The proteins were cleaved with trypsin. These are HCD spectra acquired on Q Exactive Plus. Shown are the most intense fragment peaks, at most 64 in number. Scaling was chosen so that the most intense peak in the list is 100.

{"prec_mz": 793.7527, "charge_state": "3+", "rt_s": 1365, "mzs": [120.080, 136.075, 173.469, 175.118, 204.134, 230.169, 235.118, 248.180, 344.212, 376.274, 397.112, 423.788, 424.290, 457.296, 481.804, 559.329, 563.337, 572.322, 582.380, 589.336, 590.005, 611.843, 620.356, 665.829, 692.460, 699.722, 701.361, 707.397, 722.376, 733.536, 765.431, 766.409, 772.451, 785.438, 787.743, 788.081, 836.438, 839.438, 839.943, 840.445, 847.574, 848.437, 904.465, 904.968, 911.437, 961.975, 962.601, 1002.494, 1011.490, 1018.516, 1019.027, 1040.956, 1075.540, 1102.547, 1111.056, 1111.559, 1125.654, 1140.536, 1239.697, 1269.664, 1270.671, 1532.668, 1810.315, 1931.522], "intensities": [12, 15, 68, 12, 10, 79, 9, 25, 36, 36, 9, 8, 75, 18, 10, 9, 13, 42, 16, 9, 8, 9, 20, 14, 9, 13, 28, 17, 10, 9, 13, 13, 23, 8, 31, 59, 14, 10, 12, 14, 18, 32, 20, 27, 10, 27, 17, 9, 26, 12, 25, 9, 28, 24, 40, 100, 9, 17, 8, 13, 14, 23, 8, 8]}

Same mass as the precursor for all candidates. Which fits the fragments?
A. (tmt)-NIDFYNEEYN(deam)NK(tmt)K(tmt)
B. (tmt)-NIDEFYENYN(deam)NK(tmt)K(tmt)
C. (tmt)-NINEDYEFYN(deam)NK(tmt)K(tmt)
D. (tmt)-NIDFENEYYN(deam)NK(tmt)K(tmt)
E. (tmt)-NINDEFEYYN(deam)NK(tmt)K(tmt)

B, which is (tmt)-NIDEFYENYN(deam)NK(tmt)K(tmt). b and y ion matches: 16 for A, 24 for B, 16 for C, 18 for D and 15 for E.

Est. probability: 99%
Explained peaks: 376.274 (y1+), 733.536 (y2+), 847.574 (y3+), 424.290 (y3++), 962.601 (y4+), 481.804 (y4++), 1125.654 (y5+), 563.337 (y5++), 1239.697 (y6+), 620.356 (y6++), 766.409 (y8++), 839.943 (y9++), 904.465 (y10++), 961.975 (y11++), 1018.516 (y12++), 344.212 (b1+), 457.296 (b2+), 572.322 (b3+), 701.361 (b4+), 848.437 (b5+), 1011.490 (b6+), 1140.536 (b7+), 1532.668 (b10+), 1002.494 (b12++), 611.843 (y6-NH3++), 787.743 (precursor-H2O+++), 788.081 (precursor-NH3+++), 120.080 (Imm-F), 136.075 (Imm-Y), 230.169 (tag ion), 840.445 (y9++ 13C), 904.968 (y10++ 13C)